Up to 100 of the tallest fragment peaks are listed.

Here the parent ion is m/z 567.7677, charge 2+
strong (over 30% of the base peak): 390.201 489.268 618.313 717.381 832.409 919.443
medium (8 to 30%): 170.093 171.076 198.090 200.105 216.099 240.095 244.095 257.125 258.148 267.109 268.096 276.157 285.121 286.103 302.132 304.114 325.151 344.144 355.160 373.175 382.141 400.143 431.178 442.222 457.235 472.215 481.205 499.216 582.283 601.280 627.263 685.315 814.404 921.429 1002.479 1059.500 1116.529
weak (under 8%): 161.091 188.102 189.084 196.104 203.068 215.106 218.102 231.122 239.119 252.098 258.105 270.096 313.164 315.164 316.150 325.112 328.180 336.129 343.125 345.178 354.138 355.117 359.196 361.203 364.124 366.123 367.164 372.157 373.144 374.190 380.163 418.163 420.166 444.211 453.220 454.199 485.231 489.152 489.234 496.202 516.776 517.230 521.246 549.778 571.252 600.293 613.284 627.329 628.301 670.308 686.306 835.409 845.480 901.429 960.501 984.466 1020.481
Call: GGTSDVEVNEK
Match confidence: very strong
Formula: C45H75N13O21; Calculated mass: 1133.5200 Da; Share of listed intensity explained: 59%; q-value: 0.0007
Ion assignments: y2+ 276.16 | y3+ 390.20 | y4+ 489.27 | y5+ 618.31 | y6+ 717.38 | y6++ 359.20 | y7+ 832.41 | y8+ 919.44 | y9+ 1020.48 | b3+ 216.10 | b5+ 418.16 | b6+ 517.23 | y2-H2O+ 258.15 | y3-NH3+ 373.18 | y5-NH3+ 601.28 | y7-H2O+ 814.40 | y8-H2O+ 901.43 | y9-H2O+ 1002.48 | y10-H2O+ 1059.50 | b3-H2O+ 198.09 | b4-H2O+ 285.12 | b6-H2O+ 499.22 | a3+ 188.10 | a6+ 489.23 | int. SD 203.07 | int. DV 215.11 | int. NE 244.10 | int. TSD-H2O 286.10 | int. TSD 304.11 | int. SDVE 431.18

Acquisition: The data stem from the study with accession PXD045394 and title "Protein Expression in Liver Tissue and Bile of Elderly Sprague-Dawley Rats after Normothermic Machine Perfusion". The sample was obtained from Rattus norvegicus. The sample: strain: Sprague-Dawley; material: liver tissue. Digested with trypsin. Mass spectrometer used: impact II.